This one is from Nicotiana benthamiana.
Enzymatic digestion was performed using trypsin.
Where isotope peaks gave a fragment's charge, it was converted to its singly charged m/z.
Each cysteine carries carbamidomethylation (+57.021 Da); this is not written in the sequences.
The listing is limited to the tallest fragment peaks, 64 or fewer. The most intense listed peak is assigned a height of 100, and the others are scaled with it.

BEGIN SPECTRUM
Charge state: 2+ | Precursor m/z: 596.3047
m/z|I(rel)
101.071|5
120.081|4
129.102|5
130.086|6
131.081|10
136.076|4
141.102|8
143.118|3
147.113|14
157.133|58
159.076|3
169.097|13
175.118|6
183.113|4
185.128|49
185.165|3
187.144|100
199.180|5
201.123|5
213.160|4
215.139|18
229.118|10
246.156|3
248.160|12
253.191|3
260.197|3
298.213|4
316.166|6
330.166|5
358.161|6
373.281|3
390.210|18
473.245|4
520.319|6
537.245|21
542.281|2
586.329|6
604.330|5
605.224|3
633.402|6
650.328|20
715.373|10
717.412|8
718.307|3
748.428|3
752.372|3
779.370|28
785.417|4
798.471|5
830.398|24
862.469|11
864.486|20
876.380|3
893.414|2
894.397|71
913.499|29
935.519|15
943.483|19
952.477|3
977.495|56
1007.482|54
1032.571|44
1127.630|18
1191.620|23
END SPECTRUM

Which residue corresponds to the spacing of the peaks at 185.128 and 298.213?
Gap: 113.085 | Match: leucine or isoleucine (L/I) | Residue mass: 113.084

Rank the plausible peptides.
ALLDELM[+15.9949]GSAR
ID confidence: secure, 99%
Could also be: none found

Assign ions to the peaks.
a2 (157.133), y1 (175.118), b2 (185.128), y2 (246.156), b3 (298.213), int LDE (358.161), y4 (390.210), y5-CH4SO (473.245), y5 (537.245), b5 (542.281), y6-CH4SO (586.329), y6 (650.328), y7-CH4SO (715.373), y7 (779.370), y8-CH4SO (830.398), y8-H2O (876.380), y8 (894.397), y9-CH4SO (943.483), y9 (1007.482)

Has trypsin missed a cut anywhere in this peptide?
None.

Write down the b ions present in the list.
b2, b3 and b5.

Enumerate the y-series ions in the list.
y1, y2, y4, y5, y6, y7, y8 and y9.

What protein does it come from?
Luc7-like protein 3 (LOC104241773, A0A1U7XVR4, Nicotiana sylvestris), residues 6 to 16; the same sequence is also encoded elsewhere (other genes: 1).